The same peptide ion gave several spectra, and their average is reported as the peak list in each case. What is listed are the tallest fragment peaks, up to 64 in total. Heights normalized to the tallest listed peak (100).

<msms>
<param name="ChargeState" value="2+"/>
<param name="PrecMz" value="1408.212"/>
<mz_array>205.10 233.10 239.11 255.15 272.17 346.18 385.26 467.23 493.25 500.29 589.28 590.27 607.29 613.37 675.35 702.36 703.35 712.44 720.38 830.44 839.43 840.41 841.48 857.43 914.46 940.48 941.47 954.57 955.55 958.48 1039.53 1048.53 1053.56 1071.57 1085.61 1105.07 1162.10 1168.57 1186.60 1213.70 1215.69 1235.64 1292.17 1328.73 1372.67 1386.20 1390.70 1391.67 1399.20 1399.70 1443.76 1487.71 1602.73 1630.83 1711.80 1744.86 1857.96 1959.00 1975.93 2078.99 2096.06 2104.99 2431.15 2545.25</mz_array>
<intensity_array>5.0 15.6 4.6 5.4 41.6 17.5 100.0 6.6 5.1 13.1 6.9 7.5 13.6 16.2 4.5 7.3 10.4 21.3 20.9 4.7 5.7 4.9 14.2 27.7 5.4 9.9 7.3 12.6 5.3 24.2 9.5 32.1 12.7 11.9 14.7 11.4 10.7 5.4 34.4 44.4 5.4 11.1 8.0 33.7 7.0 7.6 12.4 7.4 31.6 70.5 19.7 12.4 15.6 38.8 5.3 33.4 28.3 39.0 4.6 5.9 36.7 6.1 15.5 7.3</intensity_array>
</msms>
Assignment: TMLFNIHTLDWDDKMLEVLDIPR
Conf.: 99%
Mods: none; Calculated monoisotopic mass: 2814.4085 Da; Explained intensity: 88%; Bonds covered: 20 of 22; Taxon: Escherichia coli; Residues whose order the peaks leave open: T1-M2, P22-R23
Fragment matches: 205.10 [a2], 233.10 [b2], 239.11 [int HT], 255.15 [y2-NH3], 272.17 [y2], 346.18 [b3], 385.26 [y3], 467.23 [int HTLD], 493.25 [b4], 500.29 [y4], 589.28 [b5-H2O], 590.27 [b5-NH3], 607.29 [b5], 613.37 [y5], 702.36 [b6-H2O], 703.35 [b6-NH3], 712.44 [y6], 720.38 [b6], 839.43 [b7-H2O], 840.41 [b7-NH3], 841.48 [y7], 857.43 [b7], 940.48 [b8-H2O], 941.47 [b8-NH3], 954.57 [y8], 958.48 [b8], 1039.53 [y17-H2O(2+)], 1048.53 [y17(2+)], 1053.56 [b9-H2O], 1071.57 [b9], 1085.61 [y9], 1105.07 [y18(2+)], 1162.10 [y19(2+)], 1168.57 [b10-H2O], 1186.60 [b10], 1213.70 [y10], 1235.64 [y20(2+)], 1292.17 [y21(2+)], 1328.73 [y11], 1372.67 [b11], 1399.20 [parent-H2O(2+)], 1399.70 [parent-NH3(2+)], 1443.76 [y12], 1487.71 [b12], 1602.73 [b13], 1744.86 [y14], 1857.96 [y15], 1959.00 [y16], 2096.06 [y17]

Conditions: The material is from Escherichia coli. Dissociation method: HCD.